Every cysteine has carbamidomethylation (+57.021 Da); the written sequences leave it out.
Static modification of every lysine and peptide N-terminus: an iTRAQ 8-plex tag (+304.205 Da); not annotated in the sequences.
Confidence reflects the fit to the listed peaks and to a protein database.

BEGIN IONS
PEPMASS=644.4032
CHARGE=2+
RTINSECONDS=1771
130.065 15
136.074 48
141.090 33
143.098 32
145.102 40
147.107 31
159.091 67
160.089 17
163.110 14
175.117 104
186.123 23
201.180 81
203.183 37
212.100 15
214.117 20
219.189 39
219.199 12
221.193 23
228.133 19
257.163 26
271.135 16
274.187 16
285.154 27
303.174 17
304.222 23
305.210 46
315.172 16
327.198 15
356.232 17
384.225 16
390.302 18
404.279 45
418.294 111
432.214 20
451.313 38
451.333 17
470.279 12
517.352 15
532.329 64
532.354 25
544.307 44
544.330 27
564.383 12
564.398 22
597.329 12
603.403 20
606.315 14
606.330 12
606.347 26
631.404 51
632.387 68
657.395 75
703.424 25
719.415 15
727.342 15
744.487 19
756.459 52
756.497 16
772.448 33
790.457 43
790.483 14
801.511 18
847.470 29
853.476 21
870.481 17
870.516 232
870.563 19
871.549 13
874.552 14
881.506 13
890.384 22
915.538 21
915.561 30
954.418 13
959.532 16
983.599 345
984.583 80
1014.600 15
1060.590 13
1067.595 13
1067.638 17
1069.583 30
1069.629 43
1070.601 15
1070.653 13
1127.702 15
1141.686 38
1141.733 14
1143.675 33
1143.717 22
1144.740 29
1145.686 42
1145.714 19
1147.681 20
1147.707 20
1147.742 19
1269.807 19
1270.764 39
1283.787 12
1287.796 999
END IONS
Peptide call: LNVLGNVVR - very strong
Molecular formula: C50[13C]7H102N17[15N]O15
Mass error: -4.6 ppm
Matched intensity: 47%
Backbone bonds with an ion: 8 of 8
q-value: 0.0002
Neutral mass: 1286.792 Da
Residues whose order the peaks leave open: none
Peaks accounted for: y1 (175.117), y2-NH3 (257.163), y2 (274.187), LGN internal (285.154), intact tag (305.210), NVL internal (327.198), y3-NH3 (356.232), NVLG internal (384.225), a1 (390.302), b1 (418.294), y4-NH3 (470.279), b2 (532.329), y5 (544.330), a3 (603.403), b3 (631.404), y6 (657.395), b4 (744.487), y7 (756.459), b5 (801.511), y8-NH3 (853.476), y8 (870.516), b6 (915.561), b7 (1014.600), precursor (1287.796)

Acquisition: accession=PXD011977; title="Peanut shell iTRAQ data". The sample under study is from Arachis hypogaea. Conditions of this sample: run type: fraction series; material: shell; extract: high-pH reversed-phase peptide fraction; itraq channels: mixed treatment conditions. The digestion used trypsin. Instrument of acquisition: TripleTOF 5600.